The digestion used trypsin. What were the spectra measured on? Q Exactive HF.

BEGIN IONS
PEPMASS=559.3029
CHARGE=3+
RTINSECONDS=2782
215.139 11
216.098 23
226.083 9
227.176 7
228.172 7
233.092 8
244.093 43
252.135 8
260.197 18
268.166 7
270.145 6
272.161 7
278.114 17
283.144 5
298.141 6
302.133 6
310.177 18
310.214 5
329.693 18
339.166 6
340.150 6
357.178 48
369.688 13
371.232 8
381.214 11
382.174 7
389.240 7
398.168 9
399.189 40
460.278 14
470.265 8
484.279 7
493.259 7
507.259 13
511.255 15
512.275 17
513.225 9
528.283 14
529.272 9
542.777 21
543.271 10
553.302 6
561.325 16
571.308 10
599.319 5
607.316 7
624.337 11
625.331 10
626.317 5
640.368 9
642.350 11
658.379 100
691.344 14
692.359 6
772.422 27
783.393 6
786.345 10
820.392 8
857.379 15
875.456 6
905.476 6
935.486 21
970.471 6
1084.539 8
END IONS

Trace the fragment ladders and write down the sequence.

Precursor (3+) at m/z 559.3029: neutral mass 1674.887 Da.

y series from the C-terminal end, starting value H2O + H+ (19.018):
y2 260.197: +241.179 = a gap that may be K + L/I (this step gives no order)
y3 389.240: +129.043 = E
y4 460.278: +71.038 = A
y5 561.325: +101.047 = T
y6 658.379: +97.054 = P
y7 772.422: +114.043 = N
y8 935.486: +163.064 = Y
Gap between the last y ion and the whole peptide (MH+): 740.41 = a gap, not read here

Series: b; read from: N-terminus; start: a proton (1.007):
b2 244.093: +243.086 = a gap that may be D + Q, or E + N, or G + W (this step gives no order)
b3 357.178: +113.085 = L/I
b4 470.265: +113.087 = L/I
b5 571.308: +101.043 = T
b6 642.350: +71.042 = A

Between the cleavages of b 642.350 and y 935.486, by the precursor mass: 99.07 = V

Partial sequence: [gap 243.086]LLTAVYNPTAE[gap 241.179]. L stands for leucine or isoleucine, which have the same mass.

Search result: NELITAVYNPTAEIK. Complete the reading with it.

243.086 = NE (calculated 243.086)
241.179 = IK (calculated 241.179)
The peptide's calculated mass is 1674.883 Da.

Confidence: almost certain
What each peak is: 260.197 -> y2, 389.240 -> y3, 460.278 -> y4, 561.325 -> y5, 658.379 -> y6, 329.693 -> y6(2+), 772.422 -> y7, 935.486 -> y8, 553.302 -> y10(2+), 244.093 -> b2, 357.178 -> b3, 470.265 -> b4, 571.308 -> b5, 642.350 -> b6, 371.232 -> y3-H2O, 272.161 -> y5-H2O(2+), 640.368 -> y6-H2O, 226.083 -> b2-H2O, 339.166 -> b3-H2O, 340.150 -> b3-NH3, 624.337 -> b6-H2O, 216.098 -> a2, 215.139 -> IT internal, 227.176 -> LI internal, 252.135 -> PTA-H2O internal, 270.145 -> PTA internal, 278.114 -> YN internal, 302.133 -> TAE internal, 399.189 -> PTAE internal, 512.275 -> PTAEI internal